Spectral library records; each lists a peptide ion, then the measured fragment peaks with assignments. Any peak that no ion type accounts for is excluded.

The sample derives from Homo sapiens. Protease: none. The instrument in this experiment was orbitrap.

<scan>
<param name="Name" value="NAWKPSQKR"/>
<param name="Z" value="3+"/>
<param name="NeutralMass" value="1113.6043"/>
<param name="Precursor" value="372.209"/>
<mz_array>84.044 84.082 87.056 112.087 158.093 175.120 230.128 258.124 303.214 308.183 315.182 334.193 366.538 456.759 518.302 598.331 615.358 726.428 743.448 929.535 1000.570</mz_array>
<intensity_array>3 14 13 3 22 16 3 3 3 17 4 2 2 2 6 3 100 7 4 23 22</intensity_array>
<ion>"Q-NH3 immonium" "K-NH3 immonium" "a1" "R-NH3 immonium" "a2" "y1" "internal-AW-CO" "internal-AW" "y2" "y5++" "internal-WK" "y8+++" "parent-NH3+++" "y7-NH3++" "y4" "y5-NH3" "y5" "y6-NH3" "y6" "y7" "y8"</ion>
</scan>
Reliability: 99%